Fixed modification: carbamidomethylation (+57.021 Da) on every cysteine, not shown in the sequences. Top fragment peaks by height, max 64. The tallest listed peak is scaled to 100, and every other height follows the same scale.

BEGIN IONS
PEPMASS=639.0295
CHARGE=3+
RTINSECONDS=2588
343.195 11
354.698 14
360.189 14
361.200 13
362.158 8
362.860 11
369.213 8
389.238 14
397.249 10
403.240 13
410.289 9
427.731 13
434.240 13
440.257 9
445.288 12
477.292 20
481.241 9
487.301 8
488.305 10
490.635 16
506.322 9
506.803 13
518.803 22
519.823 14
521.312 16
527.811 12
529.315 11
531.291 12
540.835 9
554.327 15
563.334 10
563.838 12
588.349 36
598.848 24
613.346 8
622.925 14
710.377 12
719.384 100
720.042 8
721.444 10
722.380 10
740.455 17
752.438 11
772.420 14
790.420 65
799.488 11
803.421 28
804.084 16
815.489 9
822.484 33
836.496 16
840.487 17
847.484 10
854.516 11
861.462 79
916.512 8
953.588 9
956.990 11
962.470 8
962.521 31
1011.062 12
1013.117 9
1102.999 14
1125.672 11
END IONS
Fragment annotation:
mz,ion
487.301,y4
588.349,y5
719.384,y6
790.420,y7
861.462,y8
962.521,y9
840.487,b8
953.588,b9
477.292,b9++
527.811,b10++
1125.672,b11
563.334,b11++
598.848,b12++
772.420,y7-H2O
721.444,b7-H2O
822.484,b8-H2O
518.803,b10-H2O++
554.327,b11-H2O++
343.195,int TQL
563.838,b11++ M+1
Match: SIARPITTLTAAMTQLAR
Certainty: probable
Modifications: none | Molecular formula: C82H147N25O25S | Monoisotopic mass: 1914.0721 Da | Explained intensity: 51% | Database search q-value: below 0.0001 | Source protein: Methyl-accepting chemotaxis protein (CCNA_03247, A0A0H3CEE6) | Protein positions: 214-231 | Order not fixed by the main ion series: S1-T8, Q15-R18

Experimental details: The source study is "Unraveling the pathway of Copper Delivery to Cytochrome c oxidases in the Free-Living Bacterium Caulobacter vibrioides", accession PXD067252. Sample species: Caulobacter vibrioides NA1000. Proteolytic enzyme: trypsin. Tandem mass spectra were obtained on timsTOF Pro.